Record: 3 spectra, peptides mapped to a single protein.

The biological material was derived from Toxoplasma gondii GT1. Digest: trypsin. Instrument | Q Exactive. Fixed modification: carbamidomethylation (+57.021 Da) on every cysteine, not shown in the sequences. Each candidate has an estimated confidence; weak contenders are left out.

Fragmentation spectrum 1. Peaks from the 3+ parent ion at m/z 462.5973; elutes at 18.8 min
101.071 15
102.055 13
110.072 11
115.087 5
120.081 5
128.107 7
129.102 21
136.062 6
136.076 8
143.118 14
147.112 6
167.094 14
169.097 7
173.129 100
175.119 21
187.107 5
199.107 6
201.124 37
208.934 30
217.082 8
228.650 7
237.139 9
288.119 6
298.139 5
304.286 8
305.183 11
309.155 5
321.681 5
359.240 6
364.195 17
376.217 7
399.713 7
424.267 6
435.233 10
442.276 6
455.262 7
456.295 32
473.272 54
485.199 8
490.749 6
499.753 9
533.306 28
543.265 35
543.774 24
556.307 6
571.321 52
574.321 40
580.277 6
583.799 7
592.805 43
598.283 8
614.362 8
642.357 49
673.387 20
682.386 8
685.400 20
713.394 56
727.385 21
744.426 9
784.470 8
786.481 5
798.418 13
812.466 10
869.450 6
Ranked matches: {"RLATEAAVTPASAK": "high"}
What each peak is: 147.112 y1, 305.183 y3, 376.217 y4, 473.272 y5, 237.139 y5++, 574.321 y6, 673.387 y7, 744.426 y8, 442.276 b4, 571.321 b5, 642.357 b6, 321.681 b6++, 713.394 b7, 812.466 b8, 129.102 y1-H2O, 201.124 y2-NH3, 455.262 y5-H2O, 556.307 y6-H2O, 424.267 b4-H2O, 614.362 a6, 685.400 a7, 784.470 a8, 102.055 Imm-E

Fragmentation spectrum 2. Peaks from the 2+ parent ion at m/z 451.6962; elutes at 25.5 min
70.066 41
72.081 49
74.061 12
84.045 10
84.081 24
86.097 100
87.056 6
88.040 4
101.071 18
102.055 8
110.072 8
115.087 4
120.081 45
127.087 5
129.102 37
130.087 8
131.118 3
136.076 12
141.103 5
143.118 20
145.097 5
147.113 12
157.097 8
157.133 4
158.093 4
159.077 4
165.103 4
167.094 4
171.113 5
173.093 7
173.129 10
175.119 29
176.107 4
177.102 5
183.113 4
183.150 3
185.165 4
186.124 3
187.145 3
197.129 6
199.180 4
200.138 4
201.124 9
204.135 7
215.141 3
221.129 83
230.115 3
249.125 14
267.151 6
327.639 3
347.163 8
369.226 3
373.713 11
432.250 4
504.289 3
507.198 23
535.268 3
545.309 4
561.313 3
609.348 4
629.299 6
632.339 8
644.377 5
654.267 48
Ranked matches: {"TFFCGDR": "high"}
What each peak is: 175.119 y1, 347.163 y3, 507.198 y4, 654.267 y5, 327.639 y5++, 249.125 b2, 158.093 y1-NH3, 74.061 a1, 221.129 a2, 88.040 Imm-D, 120.081 Imm-F

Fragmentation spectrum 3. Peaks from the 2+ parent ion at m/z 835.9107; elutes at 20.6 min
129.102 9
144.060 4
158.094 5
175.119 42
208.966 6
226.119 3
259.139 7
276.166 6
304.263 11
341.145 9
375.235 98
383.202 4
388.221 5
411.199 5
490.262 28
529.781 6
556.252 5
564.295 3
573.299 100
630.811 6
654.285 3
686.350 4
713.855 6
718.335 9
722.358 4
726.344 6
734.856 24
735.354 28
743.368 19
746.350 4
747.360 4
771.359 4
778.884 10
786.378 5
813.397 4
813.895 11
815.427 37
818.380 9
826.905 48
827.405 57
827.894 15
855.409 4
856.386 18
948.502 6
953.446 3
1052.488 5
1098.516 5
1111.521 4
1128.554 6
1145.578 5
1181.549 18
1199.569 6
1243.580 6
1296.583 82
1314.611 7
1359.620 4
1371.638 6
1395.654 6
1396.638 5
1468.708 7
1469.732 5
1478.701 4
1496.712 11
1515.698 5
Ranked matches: {"GGAPGADSSRPVEDVTR": "high"}
What each peak is: 175.119 y1, 276.166 y2, 375.235 y3, 490.262 y4, 815.427 y7, 529.781 y9++, 1145.578 y10, 573.299 y10++, 630.811 y11++, 743.368 y14++, 778.884 y15++, 411.199 b6, 856.386 b10, 953.446 b11, 1181.549 b13, 1296.583 b14, 1395.654 b15, 1496.712 b16, 259.139 y2-NH3, 1128.554 y10-NH3, 564.295 y10-H2O++, 1243.580 y11-NH3, 1314.611 y12-NH3, 1371.638 y13-NH3, 1468.708 y14-NH3, 734.856 y14-NH3++, 1478.701 b16-H2O, 158.094 a3, 383.202 a6, 826.905 precursor-H2O++, 827.405 precursor-NH3++, 226.119 int. GAP, 341.145 int. PGAD, 735.354 y14-NH3++ isotope

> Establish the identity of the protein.
tRNA binding domain-containing protein (TGGT1_223140, S7UK62).

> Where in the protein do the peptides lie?
RLATEAAVTPASAK (82-95), TFFCGDR (146-152), GGAPGADSSRPVEDVTR (295-311).

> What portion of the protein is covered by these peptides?
The sequence coverage is 38 of 472 residues, equal to 8%.